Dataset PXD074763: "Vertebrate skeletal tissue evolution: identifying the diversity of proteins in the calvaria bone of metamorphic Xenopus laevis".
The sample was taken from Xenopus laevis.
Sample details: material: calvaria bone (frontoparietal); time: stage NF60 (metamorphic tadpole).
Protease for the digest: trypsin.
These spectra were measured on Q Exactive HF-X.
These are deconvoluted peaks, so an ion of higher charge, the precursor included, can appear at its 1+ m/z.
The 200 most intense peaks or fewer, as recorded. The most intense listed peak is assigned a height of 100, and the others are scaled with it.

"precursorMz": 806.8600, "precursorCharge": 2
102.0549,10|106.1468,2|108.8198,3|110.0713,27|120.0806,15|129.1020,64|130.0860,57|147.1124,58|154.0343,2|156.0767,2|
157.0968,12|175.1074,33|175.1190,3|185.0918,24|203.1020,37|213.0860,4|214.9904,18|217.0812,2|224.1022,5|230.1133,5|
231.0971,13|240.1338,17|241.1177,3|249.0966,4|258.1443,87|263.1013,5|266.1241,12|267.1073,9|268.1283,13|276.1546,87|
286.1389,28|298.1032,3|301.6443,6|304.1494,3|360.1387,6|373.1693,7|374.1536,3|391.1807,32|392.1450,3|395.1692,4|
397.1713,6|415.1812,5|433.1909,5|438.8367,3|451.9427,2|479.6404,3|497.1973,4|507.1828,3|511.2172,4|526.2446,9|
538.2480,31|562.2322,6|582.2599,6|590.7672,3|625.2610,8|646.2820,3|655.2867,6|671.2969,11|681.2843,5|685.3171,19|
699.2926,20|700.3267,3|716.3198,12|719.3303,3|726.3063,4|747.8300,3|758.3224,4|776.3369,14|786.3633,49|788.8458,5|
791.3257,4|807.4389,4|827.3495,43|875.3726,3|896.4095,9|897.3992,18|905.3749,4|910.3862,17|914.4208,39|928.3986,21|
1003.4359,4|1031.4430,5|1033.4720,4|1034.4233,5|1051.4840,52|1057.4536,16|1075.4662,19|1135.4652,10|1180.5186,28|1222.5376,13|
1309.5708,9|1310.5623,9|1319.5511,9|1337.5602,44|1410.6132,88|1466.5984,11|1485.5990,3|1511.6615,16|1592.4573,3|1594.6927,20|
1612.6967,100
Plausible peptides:
1) TTTEEHQTFFDEK	almost certain
Error: +0.1 ppm
Cleavages seen: 12 of 12
Order not fixed by the main ion series: none
Marked peaks:
- immonium E, 102.0549
- immonium H, 110.0713
- immonium F, 120.0806
- y1-H2O, 129.1020
- y1-NH3, 130.0860
- y1, 147.1124
- a2, 175.1074
- b2-H2O, 185.0918
- b2, 203.1020
- TE-H2O internal, 213.0860
- QT internal, 230.1133
- TE internal, 231.0971
- EH-H2O internal, 249.0966
- y2-H2O, 258.1443
- FD internal, 263.1013
- HQ internal, 266.1241
- EH internal, 267.1073
- y2, 276.1546
- b3-H2O, 286.1389
- b3, 304.1494
- TEE internal, 360.1387
- y3-H2O, 373.1693
- y3-NH3, 374.1536
- y3, 391.1807
- FDE internal, 392.1450
- EHQ internal, 395.1692
- b4-H2O, 415.1812
- b4, 433.1909
- TEEH internal, 497.1973
- TFFD internal, 511.2172
- y8++, 526.2446
- y4, 538.2480
- b5, 562.2322
- y9++, 590.7672
- y10-H2O++, 646.2820
- y10++, 655.2867
- a6, 671.2969
- b6-H2O, 681.2843
- y5, 685.3171
- b6, 699.2926
- y6, 786.3633
- b7, 827.3495
- y7-H2O, 896.4095
- y7-NH3, 897.3992
- b8-H2O, 910.3862
- y7, 914.4208
- b8, 928.3986
- y8-H2O, 1033.4720
- y8, 1051.4840
- b9-H2O, 1057.4536
- b9, 1075.4662
- y9, 1180.5186
- b10, 1222.5376
- y10, 1309.5708
- b11-H2O, 1319.5511
- b11, 1337.5602
- y11, 1410.6132
- b12, 1466.5984
- y12, 1511.6615